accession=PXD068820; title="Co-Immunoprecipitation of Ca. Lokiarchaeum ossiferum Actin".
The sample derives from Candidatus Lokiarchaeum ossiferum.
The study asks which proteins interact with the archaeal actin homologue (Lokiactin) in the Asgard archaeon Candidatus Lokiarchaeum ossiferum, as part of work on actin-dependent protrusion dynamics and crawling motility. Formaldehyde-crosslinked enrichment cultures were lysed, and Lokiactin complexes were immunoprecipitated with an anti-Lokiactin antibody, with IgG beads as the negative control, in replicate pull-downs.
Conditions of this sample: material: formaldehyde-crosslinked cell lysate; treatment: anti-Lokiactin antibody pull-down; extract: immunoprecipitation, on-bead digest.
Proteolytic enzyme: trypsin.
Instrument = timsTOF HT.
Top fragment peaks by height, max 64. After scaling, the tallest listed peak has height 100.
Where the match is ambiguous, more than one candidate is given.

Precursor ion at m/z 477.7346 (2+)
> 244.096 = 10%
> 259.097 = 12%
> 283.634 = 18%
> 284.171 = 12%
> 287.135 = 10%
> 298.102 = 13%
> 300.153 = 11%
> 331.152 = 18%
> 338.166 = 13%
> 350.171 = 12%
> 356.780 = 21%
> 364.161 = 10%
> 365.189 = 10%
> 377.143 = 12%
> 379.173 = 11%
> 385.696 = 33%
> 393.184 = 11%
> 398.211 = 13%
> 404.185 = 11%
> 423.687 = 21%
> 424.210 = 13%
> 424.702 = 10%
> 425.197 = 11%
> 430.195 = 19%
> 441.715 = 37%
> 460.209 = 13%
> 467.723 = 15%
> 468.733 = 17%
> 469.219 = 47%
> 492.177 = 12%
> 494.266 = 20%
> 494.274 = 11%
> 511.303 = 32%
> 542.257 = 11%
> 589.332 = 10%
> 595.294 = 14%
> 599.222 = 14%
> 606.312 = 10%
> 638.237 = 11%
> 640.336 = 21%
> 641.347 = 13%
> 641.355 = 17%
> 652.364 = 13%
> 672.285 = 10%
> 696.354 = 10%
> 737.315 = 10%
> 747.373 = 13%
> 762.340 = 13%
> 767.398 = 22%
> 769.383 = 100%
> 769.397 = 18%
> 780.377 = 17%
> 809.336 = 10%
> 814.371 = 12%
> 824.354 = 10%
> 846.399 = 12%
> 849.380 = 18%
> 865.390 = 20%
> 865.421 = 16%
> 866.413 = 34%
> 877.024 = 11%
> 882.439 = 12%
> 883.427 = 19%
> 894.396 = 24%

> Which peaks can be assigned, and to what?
{"y2": 284.17, "a3": 287.14, "b3-NH3": 298.10, "y3": 398.21, "precursor-H2O(2+)": 468.73, "precursor-NH3(2+)": 469.22, "y4-NH3": 494.27, "y4": 511.30, "y5": 640.34, "y6": 769.38, "y7-H2O": 865.42, "y7-NH3": 866.41, "y7": 883.43}

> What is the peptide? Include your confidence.
* ANEELNHK - high

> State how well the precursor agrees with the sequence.
The calculated value is m/z 477.7356, and the resulting error is -2.1 ppm.